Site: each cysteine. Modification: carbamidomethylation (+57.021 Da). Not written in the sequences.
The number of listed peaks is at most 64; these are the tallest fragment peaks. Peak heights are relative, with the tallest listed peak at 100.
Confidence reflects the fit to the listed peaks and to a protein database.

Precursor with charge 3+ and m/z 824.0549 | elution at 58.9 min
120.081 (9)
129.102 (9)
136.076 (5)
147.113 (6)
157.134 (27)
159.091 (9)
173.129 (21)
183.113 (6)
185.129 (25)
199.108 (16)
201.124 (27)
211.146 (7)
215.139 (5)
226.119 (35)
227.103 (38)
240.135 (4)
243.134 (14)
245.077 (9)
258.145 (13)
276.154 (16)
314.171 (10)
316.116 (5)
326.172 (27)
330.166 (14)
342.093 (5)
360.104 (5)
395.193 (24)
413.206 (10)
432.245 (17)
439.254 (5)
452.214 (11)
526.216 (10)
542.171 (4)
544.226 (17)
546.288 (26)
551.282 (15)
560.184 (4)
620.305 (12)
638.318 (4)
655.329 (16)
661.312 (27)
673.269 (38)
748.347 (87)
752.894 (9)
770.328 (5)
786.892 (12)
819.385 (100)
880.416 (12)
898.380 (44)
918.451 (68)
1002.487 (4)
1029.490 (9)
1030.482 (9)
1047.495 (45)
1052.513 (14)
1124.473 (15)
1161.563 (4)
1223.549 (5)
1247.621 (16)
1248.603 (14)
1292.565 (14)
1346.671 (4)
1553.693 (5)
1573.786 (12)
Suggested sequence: ALEDDEPQPEVSLEVASDNGVEK [99%]
Modifications: none; Chemical formula: C103H164N26O44; Theoretical neutral mass: 2469.1395 Da; From protein: Interferon-inducible GTPase 5 (IRGC, Q6NXR0); Position in protein: 403-425; Order taken from the database: A1-L2, P9-E10, S12-L13, G20-V21
Fragment ions: 819.385: y8, 748.347: y7, 918.451: y9, 1047.495: y10, 898.380: b8, 227.103: internal EP, 673.269: b6, 226.119: internal PQ, 661.312: y6, 157.134: a2, 326.172: internal PEV, 201.124: internal SL, 546.288: y5, 185.129: b2, 173.129: internal SL-CO, 544.226: b5, 432.245: y4, 276.154: y2, 655.329: internal PEVSLE, 1247.621: y12, 199.108: internal EP-CO, 551.282: internal PQPEV, 1124.473: b10, 1292.565: b12-H2O, 330.166: internal SLE, 243.134: internal LE, 258.145: y2-H2O, 786.892: y15(2+), 452.214: internal EPQP, 413.206: internal PEVS, 314.171: b3, 526.216: b5-H2O, 245.077: internal ED, 1029.490: y10-H2O, 129.102: y1-H2O, 147.113: y1, 183.113: internal SL-H2O, 215.139: internal LE-CO, 1223.549: b11, 770.328: b7, 360.104: internal EDD, 342.093: internal EDD-H2O, 638.318: internal PQPEVS, 1346.671: y13

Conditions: The sample was taken from Homo sapiens. For digestion, trypsin was used. The fragmentation method was HCD.